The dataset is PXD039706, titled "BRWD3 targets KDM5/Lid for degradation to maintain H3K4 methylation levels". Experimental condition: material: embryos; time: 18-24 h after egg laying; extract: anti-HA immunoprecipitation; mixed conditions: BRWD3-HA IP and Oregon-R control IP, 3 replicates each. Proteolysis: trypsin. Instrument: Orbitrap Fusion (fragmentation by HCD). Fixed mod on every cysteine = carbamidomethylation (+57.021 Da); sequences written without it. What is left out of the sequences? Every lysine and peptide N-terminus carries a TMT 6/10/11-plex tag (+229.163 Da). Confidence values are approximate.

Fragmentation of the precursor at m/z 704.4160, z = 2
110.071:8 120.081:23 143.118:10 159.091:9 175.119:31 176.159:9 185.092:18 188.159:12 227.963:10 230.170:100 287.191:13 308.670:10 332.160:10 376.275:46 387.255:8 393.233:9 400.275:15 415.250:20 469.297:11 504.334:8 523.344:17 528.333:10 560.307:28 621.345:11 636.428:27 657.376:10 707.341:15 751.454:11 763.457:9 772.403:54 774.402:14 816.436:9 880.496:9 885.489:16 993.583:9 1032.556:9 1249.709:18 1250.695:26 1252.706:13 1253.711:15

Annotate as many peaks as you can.
120.08 = Imm-F; 230.17 = whole tag; 287.19 = b1; 376.28 = y1; 387.26 = a2; 415.25 = b2; 523.34 = y2; 528.33 = b3; 636.43 = y3; 657.38 = b4; 751.45 = y4; 772.40 = b5; 880.50 = y5; 885.49 = b6; 993.58 = y6; 1032.56 = b7

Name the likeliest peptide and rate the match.
1) GQLEDLFK (confidence 0.99)

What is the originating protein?
Probable alpha-aspartyl dipeptidase (CG2200, Q9VYH3), residues 26 to 33.

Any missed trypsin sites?
Zero.